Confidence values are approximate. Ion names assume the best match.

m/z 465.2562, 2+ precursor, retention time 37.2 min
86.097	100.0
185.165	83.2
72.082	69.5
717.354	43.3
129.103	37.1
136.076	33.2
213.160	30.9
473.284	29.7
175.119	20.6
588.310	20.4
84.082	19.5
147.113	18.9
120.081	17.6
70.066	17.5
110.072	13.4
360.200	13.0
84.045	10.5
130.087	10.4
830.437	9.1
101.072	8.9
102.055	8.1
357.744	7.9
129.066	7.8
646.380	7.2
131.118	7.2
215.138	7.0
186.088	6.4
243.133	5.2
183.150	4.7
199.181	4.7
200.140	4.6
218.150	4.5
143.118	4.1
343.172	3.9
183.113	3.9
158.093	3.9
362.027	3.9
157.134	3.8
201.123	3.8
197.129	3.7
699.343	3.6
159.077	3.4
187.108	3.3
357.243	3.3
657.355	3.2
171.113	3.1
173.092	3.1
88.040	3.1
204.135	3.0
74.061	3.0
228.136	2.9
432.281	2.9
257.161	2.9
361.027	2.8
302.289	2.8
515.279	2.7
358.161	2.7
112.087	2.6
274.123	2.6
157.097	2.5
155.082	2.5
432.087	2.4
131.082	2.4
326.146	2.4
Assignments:
- y1+, 175.12
- y3+, 360.20
- y4+, 473.28
- y5+, 588.31
- y6+, 717.35
- y7+, 830.44
- b2+, 213.16
- y1-NH3+, 158.09
- y3-NH3+, 343.17
- y6-H2O+, 699.34
- a2+, 185.17
- internal LG-CO, 143.12
- internal LG, 171.11
- internal GQ, 186.09
- internal LE-CO, 215.14
- internal LE, 243.13
- internal LED, 358.16
- V immonium, 72.08
- E-H2O immonium, 84.05
- L/I immonium, 86.10
- D immonium, 88.04
- Q immonium, 101.07
- E immonium, 102.06
- R-NH3 immonium, 112.09
Best candidate: VLEDLGQR 0.99
Theoretical neutral mass: 928.4978 Da; Error: +0.1 ppm; Bonds covered: 6 of 7; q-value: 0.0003; Protein match: PH domain-containing protein (Esi_0019_0156, D8LHB5); Location: 475-482; Taxon: Ectocarpus siliculosus; Order not fixed by the main ion series: G6-Q7

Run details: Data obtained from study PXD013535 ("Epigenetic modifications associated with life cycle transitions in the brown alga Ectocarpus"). Sample organism: Ectocarpus siliculosus. Conditions of this sample: strain: Ec32; material: histones from isolated nuclei; extract: acid-extracted histones, SDS-PAGE gel band, protease digest. Enzyme used for proteolysis: trypsin. Note that the data were acquired on Q Exactive HF-X with HCD fragmentation.